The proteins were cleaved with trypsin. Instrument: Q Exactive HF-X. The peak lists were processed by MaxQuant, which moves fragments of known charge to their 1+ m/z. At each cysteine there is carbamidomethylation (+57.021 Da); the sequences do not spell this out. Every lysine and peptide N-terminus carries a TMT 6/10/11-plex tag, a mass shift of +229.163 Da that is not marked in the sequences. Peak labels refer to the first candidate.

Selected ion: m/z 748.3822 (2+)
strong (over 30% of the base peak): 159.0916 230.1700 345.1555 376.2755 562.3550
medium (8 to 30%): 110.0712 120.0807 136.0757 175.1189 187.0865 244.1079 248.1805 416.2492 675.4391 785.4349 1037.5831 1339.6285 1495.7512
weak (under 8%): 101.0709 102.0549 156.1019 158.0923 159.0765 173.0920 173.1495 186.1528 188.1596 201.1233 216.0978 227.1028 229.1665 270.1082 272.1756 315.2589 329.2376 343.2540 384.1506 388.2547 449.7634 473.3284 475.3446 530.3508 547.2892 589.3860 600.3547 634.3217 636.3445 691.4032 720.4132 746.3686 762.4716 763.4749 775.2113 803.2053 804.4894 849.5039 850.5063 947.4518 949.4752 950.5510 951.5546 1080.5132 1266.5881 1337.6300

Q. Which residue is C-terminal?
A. R, that is, arginine.

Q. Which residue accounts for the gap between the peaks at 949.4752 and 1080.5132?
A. Gap 131.0380: methionine (M), residue mass 131.0405.

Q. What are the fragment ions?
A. y1 +R = 175.1189 | y5 = 636.3445 | y8 +SPE = 949.4752 | y9 +M = 1080.5132 | b1 +W = 416.2492 | b2 +M = 547.2892 | b3 +S = 634.3217 | b6 +PES = 947.4518 | y1-17 = 158.0923 | a1 = 388.2547 | parent = 1495.7512 | imm. E = 102.0549 | imm. F = 120.0807 | imm. W = 159.0916 | whole tag = 230.1700

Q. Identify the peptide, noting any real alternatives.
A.
1. WMSPESINFR | 99%

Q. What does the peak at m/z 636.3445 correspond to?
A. m/z 636.3445 represents y5, namely the last 5 residues (SINFR), charge 1+.